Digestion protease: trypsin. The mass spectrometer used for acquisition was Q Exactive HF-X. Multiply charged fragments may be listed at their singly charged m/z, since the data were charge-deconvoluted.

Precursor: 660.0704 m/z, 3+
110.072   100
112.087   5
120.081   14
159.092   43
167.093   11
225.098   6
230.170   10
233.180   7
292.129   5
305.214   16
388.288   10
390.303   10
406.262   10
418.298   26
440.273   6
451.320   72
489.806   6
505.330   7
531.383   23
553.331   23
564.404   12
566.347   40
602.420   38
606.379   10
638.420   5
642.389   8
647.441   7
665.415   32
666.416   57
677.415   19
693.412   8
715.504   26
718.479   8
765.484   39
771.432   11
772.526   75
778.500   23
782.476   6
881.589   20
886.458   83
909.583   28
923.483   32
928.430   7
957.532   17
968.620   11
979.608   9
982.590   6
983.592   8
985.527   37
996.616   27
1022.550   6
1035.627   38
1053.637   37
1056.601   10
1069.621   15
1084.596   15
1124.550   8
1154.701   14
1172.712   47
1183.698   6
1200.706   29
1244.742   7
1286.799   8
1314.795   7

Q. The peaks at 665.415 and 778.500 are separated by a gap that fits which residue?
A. The gap equals 113.085 and corresponds to leucine or isoleucine (L/I), which has a residue mass of 113.084.

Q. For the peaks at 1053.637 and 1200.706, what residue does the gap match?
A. The spacing comes out at 147.069. That corresponds to phenylalanine (F), residue mass 147.068.

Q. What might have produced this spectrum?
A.
1. [TMTpro]-IIALGHSGFIVDK[TMTpro] | very strong

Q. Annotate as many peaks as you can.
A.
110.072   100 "immonium H"
112.087   5 "none"
120.081   14 "immonium F"
159.092   43 "none"
167.093   11 "none"
225.098   6 "internal-HS"
230.170   10 "none"
233.180   7 "none"
292.129   5 "internal-SGF"
305.214   16 "tag ion"
388.288   10 "none"
390.303   10 "a1"
406.262   10 "none"
418.298   26 "b1"
440.273   6 "none"
451.320   72 "y1"
489.806   6 "b7-H2O++"
505.330   7 "none"
531.383   23 "b2"
553.331   23 "none"
564.404   12 "none"
566.347   40 "y2"
602.420   38 "b3"
606.379   10 "none"
638.420   5 "none"
642.389   8 "none"
647.441   7 "none"
665.415   32 "y3"
666.416   57 "none"
677.415   19 "none"
693.412   8 "none"
715.504   26 "b4"
718.479   8 "none"
765.484   39 "none"
771.432   11 "none"
772.526   75 "b5"
778.500   23 "y4"
782.476   6 "none"
881.589   20 "a6"
886.458   83 "none"
909.583   28 "b6"
923.483   32 "none"
928.430   7 "none"
957.532   17 "none"
968.620   11 "a7"
979.608   9 "none"
982.590   6 "y6"
983.592   8 "none"
985.527   37 "none"
996.616   27 "b7"
1022.550   6 "none"
1035.627   38 "b8-H2O"
1053.637   37 "b8"
1056.601   10 "none"
1069.621   15 "y7"
1084.596   15 "none"
1124.550   8 "none"
1154.701   14 "none"
1172.712   47 "a9"
1183.698   6 "none"
1200.706   29 "b9"
1244.742   7 "none"
1286.799   8 "none"
1314.795   7 "none"

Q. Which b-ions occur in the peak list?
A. b1, b2, b3, b4, b5, b6, b7, b8 and b9.

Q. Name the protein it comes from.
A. Snake venom 5'-nucleotidase (NT5E, A0A9F2N001), residues 226 to 238.

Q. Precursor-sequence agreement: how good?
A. Calculation gives m/z 660.0709, hence an error of -0.7 ppm.